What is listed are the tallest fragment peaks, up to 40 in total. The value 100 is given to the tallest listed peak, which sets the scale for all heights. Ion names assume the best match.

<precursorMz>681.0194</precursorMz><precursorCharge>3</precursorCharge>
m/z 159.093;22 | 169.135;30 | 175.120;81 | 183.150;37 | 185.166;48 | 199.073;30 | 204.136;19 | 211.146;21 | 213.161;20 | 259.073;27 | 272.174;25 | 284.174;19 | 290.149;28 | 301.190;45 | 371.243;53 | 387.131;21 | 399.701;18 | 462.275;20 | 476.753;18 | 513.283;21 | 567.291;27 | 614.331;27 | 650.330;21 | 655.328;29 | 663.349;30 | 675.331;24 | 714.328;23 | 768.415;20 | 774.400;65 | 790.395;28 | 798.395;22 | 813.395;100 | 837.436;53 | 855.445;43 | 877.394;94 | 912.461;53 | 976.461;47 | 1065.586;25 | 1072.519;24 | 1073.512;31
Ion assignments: 175.120 (y1), 714.328 (y5), 877.394 (y6), 976.461 (y7), 213.161 (b2), 655.328 (b6), 768.415 (b7), 855.445 (b8), 476.753 (b9 2+), 1065.586 (b10), 1072.519 (y8-NH3), 837.436 (b8-H2O), 185.166 (a2)
Proposed sequence: IVSM[Oxidation]HALSPIVYM[Dioxidation]NYVR (medium, 75%); or IVSMH[Oxidation]ALSPIVYM[Dioxidation]NYVR (very low, 10%)
Protein: Egg-specific protein (693022, Q17219)
Measured neutral mass: 2040.036 Da

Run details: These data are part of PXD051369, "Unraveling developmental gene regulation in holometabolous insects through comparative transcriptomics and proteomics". Sample species: Bombyx mori. Sample conditions: material: whole animal; time: egg, freshly laid (white); stage: egg. Proteolysis: trypsin. Which instrument and fragmentation? Orbitrap Exploris 480 and HCD.